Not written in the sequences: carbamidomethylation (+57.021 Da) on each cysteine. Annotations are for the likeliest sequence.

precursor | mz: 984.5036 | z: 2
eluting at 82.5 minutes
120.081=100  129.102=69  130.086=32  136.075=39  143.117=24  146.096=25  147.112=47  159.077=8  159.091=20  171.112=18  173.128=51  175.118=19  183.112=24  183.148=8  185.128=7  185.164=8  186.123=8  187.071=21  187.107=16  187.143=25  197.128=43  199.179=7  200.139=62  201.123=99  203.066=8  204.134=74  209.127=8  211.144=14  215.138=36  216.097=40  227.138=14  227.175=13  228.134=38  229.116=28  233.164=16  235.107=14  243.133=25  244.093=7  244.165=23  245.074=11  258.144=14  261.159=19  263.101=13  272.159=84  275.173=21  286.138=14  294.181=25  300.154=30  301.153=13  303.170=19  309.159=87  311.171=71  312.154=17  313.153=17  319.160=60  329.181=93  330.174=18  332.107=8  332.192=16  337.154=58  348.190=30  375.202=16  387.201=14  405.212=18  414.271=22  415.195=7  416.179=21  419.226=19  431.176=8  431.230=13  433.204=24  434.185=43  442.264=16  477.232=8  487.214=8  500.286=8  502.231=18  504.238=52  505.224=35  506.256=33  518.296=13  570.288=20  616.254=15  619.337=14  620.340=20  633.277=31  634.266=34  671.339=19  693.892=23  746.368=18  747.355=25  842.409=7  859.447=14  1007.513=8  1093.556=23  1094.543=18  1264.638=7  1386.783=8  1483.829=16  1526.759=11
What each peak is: 147.112 [y1], 204.134 [y2], 319.160 [y3], 434.185 [y4], 505.224 [y5], 634.266 [y6], 747.355 [y7], 1094.543 [y10], 1264.638 [y12], 215.138 [b2], 329.181 [b3], 442.264 [b4], 129.102 [y1-H2O], 130.086 [y1-NH3], 186.123 [y2-H2O], 187.107 [y2-NH3], 301.153 [y3-H2O], 416.179 [y4-H2O], 487.214 [y5-H2O], 616.254 [y6-H2O], 197.128 [b2-H2O], 311.171 [b3-H2O], 312.154 [b3-NH3], 187.143 [a2], 414.271 [a4], 258.144 [int GLS], 286.138 [int DGL], 348.190 [int LSF], 375.202 [int NLF], 405.212 [int GLSF], 433.204 [int LFDG], 120.081 [immonium F]
Candidates, best first: {"LTNLFDGLSFLIEAN(+0.98)DGK": "70%", "another sequence or form": "30%"}
Neutral mass: 1966.993 Da

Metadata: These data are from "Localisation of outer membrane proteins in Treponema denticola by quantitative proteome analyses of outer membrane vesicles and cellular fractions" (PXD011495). The sample was obtained from Treponema denticola ATCC 35405. Sample conditions: strain: ATCC 35405. Digested with trypsin. What were the spectra measured on? Q Exactive.